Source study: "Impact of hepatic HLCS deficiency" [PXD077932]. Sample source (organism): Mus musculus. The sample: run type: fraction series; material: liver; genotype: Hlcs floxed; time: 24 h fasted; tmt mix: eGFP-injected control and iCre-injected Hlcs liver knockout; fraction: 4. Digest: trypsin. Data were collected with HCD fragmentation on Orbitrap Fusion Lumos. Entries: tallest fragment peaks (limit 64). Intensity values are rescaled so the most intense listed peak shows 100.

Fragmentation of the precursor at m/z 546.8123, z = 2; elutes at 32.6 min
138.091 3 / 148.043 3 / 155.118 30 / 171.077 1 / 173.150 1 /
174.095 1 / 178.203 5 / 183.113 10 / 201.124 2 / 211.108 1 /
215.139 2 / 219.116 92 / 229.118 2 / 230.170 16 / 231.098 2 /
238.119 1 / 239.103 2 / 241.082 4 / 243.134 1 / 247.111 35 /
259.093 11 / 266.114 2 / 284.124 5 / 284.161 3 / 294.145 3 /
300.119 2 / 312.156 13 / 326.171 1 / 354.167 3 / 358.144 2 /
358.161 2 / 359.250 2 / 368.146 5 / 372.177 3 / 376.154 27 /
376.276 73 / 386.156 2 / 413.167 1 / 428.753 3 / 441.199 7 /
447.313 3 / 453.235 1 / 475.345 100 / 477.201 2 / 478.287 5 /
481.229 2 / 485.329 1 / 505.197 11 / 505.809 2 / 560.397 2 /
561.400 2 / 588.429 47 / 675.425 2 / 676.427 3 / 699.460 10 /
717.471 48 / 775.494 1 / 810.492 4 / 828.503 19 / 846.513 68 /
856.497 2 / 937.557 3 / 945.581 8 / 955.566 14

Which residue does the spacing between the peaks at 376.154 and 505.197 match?
The residue mass of glutamate (E) is 129.043, which matches the gap of 129.043.

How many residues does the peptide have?
The peptide has 7 residues.

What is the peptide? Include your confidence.
M(ox)VEEIVK(tmt)
Probability: 99%

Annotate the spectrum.
183.113 (b2-CH4SO); 201.124 (internal VE-CO); 211.108 (internal VE-H2O); 215.139 (internal EI-CO); 219.116 (a2); 229.118 (internal VE); 230.170 (whole tag); 231.098 (internal EE-CO); 241.082 (internal EE-H2O); 243.134 (internal EI); 247.111 (b2); 259.093 (internal EE); 312.156 (b3-CH4SO); 354.167 (internal EEI-H2O); 358.144 (b3-H2O); 358.161 (internal VEE); 359.250 (y1-NH3); 372.177 (internal EEI); 376.154 (b3); 376.276 (y1); 441.199 (b4-CH4SO); 475.345 (y2); 477.201 (a4); 505.197 (b4); 588.429 (y3); 699.460 (y4-H2O); 717.471 (y4); 828.503 (y5-H2O); 846.513 (y5); 945.581 (y6)

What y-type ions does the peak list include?
y1, y2, y3, y4, y5 and y6.

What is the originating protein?
Fibrinogen gamma chain (Fgg, Q8VCM7), residues 114 to 120.

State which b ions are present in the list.
b2, b3 and b4.